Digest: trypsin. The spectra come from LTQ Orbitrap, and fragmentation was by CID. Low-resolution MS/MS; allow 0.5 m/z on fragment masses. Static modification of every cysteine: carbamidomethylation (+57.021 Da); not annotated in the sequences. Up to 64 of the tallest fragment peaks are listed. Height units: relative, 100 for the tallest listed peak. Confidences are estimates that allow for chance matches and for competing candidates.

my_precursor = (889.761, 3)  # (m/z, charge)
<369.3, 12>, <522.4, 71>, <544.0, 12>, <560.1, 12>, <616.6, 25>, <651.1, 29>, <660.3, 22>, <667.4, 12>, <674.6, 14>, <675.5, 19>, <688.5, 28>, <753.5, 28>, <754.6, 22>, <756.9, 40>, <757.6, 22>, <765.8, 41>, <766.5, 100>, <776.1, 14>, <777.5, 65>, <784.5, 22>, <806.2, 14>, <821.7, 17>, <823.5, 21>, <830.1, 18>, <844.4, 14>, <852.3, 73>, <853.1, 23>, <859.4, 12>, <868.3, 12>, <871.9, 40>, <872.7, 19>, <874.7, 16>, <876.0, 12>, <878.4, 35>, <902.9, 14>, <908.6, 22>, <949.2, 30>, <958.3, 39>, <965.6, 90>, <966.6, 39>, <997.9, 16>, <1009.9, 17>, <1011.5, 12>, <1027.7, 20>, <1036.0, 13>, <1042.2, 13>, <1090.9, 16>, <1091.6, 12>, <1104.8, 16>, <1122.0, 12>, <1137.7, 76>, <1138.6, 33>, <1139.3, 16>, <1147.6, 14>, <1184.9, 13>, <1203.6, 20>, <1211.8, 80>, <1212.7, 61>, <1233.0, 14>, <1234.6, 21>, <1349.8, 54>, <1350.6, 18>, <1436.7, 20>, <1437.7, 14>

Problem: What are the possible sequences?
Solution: SIVCHRPDHESPDQTSFSVIEAR (very high)

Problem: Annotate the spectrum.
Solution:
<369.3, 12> unknown, <522.4, 71> unknown, <544.0, 12> unknown, <560.1, 12> unknown, <616.6, 25> b(10)^2 or b(16)^3, <651.1, 29> b(11)-H2O^2, <660.3, 22> unknown, <667.4, 12> unknown, <674.6, 14> y(6), <675.5, 19> y(12)^2, <688.5, 28> unknown, <753.5, 28> b(6), <754.6, 22> unknown, <756.9, 40> b(13)-H2O^2, <757.6, 22> unknown, <765.8, 41> unknown, <766.5, 100> unknown, <776.1, 14> unknown, <777.5, 65> unknown, <784.5, 22> unknown, <806.2, 14> unknown, <821.7, 17> y(7) or b(14)-NH3^2, <823.5, 21> y(21)^3, <830.1, 18> b(14)^2, <844.4, 14> unknown, <852.3, 73> y(15)^2, <853.1, 23> unknown, <859.4, 12> unknown, <868.3, 12> unknown, <871.9, 40> unknown, <872.7, 19> unknown, <874.7, 16> unknown, <876.0, 12> unknown, <878.4, 35> unknown, <902.9, 14> unknown, <908.6, 22> y(8), <949.2, 30> y(17)-H2O^2, <958.3, 39> y(17)^2, <965.6, 90> b(8), <966.6, 39> b(8) 13C, <997.9, 16> unknown, <1009.9, 17> unknown, <1011.5, 12> unknown, <1027.7, 20> unknown, <1036.0, 13> y(18)^2, <1042.2, 13> unknown, <1090.9, 16> b(19)^2, <1091.6, 12> unknown, <1104.8, 16> y(19)^2, <1122.0, 12> unknown, <1137.7, 76> y(10), <1138.6, 33> y(10) 13C, <1139.3, 16> unknown, <1147.6, 14> unknown, <1184.9, 13> y(20)^2, <1203.6, 20> unknown, <1211.8, 80> b(21)^2, <1212.7, 61> unknown, <1233.0, 14> unknown, <1234.6, 21> unknown, <1349.8, 54> y(12), <1350.6, 18> y(12) 13C, <1436.7, 20> y(13), <1437.7, 14> y(13) 13C

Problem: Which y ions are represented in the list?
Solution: y6, y8, y10, y12, y13, y15, y17, y18, y19, y20 and y21.

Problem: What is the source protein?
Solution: TIGR01244 family phosphatase (E0H31_25130, A0A8G2IXY9, Rhizobium leguminosarum), residues 31 to 53 (shared; other genes: 1).

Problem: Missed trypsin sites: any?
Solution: It has none.